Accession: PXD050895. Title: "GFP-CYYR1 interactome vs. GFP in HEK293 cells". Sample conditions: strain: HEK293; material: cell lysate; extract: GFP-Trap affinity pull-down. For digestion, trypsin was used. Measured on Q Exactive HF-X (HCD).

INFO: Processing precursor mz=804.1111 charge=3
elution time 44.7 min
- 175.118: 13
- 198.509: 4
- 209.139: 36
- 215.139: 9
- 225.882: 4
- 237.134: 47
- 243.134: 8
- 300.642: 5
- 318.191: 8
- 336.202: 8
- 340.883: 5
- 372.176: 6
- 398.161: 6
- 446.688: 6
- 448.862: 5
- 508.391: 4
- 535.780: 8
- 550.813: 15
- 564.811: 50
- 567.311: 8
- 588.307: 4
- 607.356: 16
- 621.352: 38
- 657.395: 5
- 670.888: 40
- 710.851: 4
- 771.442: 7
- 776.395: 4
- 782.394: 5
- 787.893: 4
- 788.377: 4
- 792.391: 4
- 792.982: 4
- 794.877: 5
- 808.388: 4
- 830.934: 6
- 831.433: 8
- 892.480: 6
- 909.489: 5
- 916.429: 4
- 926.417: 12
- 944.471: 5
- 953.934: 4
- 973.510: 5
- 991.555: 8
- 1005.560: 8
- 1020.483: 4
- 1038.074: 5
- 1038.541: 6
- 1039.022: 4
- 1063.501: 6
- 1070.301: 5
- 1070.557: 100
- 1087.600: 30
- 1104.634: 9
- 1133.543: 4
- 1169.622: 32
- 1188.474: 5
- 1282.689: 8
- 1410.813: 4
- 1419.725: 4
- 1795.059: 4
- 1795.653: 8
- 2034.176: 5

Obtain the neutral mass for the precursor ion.
2409.311 Da, obtained as 3 × (m/z − 1.00728).

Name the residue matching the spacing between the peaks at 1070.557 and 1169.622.
Subtraction gives 99.065, which matches the residue mass of valine (V) (99.068).

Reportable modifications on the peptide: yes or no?
None to report.

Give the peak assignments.
y1 at 175.118, y6 at 771.442, y8 at 973.510, y9 at 1070.557, y9^2 at 535.780, y10 at 1169.622, y16^2 at 909.489, y18^2 at 1038.074, y19^2 at 1087.600, b2 at 237.134, b3 at 336.202, b9 at 991.555, b10^2 at 564.811, b11^2 at 621.352, b12^2 at 670.888, b3-H2O at 318.191, a2 at 209.139

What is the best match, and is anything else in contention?
HVVKEVLGEHIVPSDQQQIVR
Estimated confidence: 0.99
Not ruled out: nothing close

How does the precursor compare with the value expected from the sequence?
The expected m/z is 804.1116, making the error -0.6 ppm.

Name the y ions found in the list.
y1, y6, y8, y9, y10, y16, y18 and y19.

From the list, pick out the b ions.
b2, b3, b9, b10, b11 and b12.